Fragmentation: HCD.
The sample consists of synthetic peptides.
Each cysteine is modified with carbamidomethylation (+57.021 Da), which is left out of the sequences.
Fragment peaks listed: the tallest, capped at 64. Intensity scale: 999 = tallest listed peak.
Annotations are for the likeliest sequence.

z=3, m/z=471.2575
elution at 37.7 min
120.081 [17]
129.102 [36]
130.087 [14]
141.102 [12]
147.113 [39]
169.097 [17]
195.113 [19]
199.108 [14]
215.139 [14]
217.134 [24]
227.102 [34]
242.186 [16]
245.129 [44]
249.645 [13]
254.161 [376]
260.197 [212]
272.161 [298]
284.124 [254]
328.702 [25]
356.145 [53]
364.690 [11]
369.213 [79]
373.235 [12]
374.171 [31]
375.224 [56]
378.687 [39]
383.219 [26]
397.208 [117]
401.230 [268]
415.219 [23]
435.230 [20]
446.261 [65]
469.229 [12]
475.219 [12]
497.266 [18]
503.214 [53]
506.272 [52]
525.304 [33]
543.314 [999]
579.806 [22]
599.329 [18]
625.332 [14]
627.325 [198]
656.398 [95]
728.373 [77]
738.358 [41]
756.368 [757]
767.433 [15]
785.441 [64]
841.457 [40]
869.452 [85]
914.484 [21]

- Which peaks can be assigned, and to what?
  147.113: y1 | 260.197: y2 | 375.224: y3 | 446.261: y4 | 543.314: y5 | 272.161: y5^2 | 656.398: y6 | 328.702: y6^2 | 785.441: y7 | 914.484: y8 | 506.272: y9^2 | 579.806: y10^2 | 254.161: b2 | 401.230: b3 | 249.645: b4^2 | 627.325: b5 | 756.368: b6 | 378.687: b6^2 | 869.452: b7 | 435.230: b7^2 | 129.102: y1-18 | 130.087: y1-17 | 242.186: y2-18 | 525.304: y5-18 | 767.433: y7-18 | 497.266: y9-18^2 | 383.219: b3-18 | 738.358: b6-18 | 373.235: a3 | 599.329: a5 | 728.373: a6 | 841.457: a7 | 141.102: internal-PA-28 | 169.097: internal-PA | 199.108: internal-PE-28 | 217.134: internal-PF-28 | 227.102: internal-PE | 245.129: internal-PF | 284.124: internal-PAD | 356.145: internal-PEE | 374.171: internal-FPE | 397.208: internal-LPAD | 469.229: internal-PEEL | 503.214: internal-FPEE | 120.081: F immonium

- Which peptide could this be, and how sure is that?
    RPFPEELPADLK | firm, 99%

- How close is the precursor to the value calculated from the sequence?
  The m/z should be 471.2575 in theory, so the error is 0.0 ppm.

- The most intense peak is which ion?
  m/z 543.314 represents y5, namely the last 5 residues (PADLK), charge 1+.

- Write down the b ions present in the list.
  b2, b3, b4, b5, b6 and b7.